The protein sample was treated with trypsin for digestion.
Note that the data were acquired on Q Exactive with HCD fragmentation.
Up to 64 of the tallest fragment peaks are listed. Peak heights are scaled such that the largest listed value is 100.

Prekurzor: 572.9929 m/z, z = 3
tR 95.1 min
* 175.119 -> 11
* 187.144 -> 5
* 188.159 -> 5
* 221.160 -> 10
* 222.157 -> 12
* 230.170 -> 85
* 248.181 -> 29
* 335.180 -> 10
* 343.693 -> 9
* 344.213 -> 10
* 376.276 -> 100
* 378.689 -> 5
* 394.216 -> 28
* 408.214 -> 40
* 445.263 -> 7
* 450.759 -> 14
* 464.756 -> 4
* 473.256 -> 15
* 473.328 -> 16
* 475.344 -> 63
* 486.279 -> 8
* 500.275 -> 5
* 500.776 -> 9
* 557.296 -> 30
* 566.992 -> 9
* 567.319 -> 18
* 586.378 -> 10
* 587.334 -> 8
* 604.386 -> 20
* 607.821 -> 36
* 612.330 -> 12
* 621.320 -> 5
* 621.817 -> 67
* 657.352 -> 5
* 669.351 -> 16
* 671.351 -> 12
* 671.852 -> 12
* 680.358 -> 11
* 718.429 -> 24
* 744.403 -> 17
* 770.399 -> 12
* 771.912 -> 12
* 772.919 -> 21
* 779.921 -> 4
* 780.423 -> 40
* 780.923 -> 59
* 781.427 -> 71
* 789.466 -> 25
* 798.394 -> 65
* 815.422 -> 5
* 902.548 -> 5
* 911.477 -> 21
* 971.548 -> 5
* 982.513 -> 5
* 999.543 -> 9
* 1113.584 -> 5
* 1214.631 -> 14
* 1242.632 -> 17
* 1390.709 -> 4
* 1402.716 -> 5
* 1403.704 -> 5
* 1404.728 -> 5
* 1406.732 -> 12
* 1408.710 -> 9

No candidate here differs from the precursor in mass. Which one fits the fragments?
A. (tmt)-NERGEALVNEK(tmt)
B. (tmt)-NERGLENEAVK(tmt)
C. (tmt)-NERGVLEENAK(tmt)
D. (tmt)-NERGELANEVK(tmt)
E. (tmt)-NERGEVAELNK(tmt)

D, namely (tmt)-NERGELANEVK(tmt). Matching b and y ions: 11 for A, 10 for B, 5 for C, 19 for D and 8 for E.

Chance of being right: 99%
Identified fragments: 230.170 = cleaved tag, 335.180 = b4-NH3(2+), 343.693 = b4(2+), 344.213 = b1, 376.276 = y1, 408.214 = b5(2+), 445.263 = a2, 464.756 = b6(2+), 473.256 = b2, 475.344 = y2, 500.275 = b7(2+), 557.296 = b8(2+), 566.992 = parent-H2O(3+), 567.319 = parent-NH3(3+), 586.378 = y3-H2O, 604.386 = y3, 612.330 = b3-NH3, 621.817 = b9(2+), 669.351 = b4-NH3, 671.351 = b10(2+), 671.852 = b10(2+) M+1, 718.429 = y4, 789.466 = y5, 798.394 = b5-NH3, 815.422 = b5, 902.548 = y6, 911.477 = b6-NH3, 971.548 = a7, 982.513 = b7-NH3, 999.543 = b7, 1113.584 = b8, 1214.631 = a9, 1242.632 = b9